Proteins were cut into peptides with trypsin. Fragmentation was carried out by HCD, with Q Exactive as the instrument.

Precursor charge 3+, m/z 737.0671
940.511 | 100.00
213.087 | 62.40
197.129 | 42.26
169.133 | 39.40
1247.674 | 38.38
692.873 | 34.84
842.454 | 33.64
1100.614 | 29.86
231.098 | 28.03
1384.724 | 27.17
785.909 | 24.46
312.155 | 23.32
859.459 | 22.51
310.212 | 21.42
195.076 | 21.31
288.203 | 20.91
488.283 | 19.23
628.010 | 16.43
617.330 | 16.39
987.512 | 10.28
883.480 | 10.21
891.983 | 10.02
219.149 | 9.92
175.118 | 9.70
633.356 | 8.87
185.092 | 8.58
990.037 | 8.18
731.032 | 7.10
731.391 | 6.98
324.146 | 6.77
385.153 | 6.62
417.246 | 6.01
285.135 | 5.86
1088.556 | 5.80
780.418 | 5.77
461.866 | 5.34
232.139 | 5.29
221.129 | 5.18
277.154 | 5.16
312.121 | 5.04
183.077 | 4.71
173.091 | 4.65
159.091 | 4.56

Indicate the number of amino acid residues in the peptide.
Its length is 17 residues.

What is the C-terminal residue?
R (arginine).

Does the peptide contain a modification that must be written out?
Yes. Modification list: a diglycine remnant of ubiquitin on K12.

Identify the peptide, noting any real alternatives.
ETVPVLWHFLQK(+114.04)EAELR
Estimated confidence: very strong

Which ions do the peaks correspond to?
y1 175.12, y2 288.20, y3 417.25, y4 488.28, y5 617.33, y6 859.46, y7 987.51, y8 1100.61, y9 1247.67, y10 1384.72, y10^2 692.87, y11^2 785.91, y12^2 842.45, y13^2 891.98, y14^2 940.51, y15^2 990.04, b2 231.10, y13-17^2 883.48, b2-18 213.09, b3-18 312.16, precursor-17^3 731.39, internal VP-28 169.13, internal VP 197.13, internal HF 285.14, internal PVL 310.21, internal WH 324.15, internal PVLWHF 780.42, immonium W 159.09

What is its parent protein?
E3 ubiquitin-protein ligase RNF213 (Rnf213, E9Q555), residues 4706 to 4722; it is shared, with other genes numbering 1.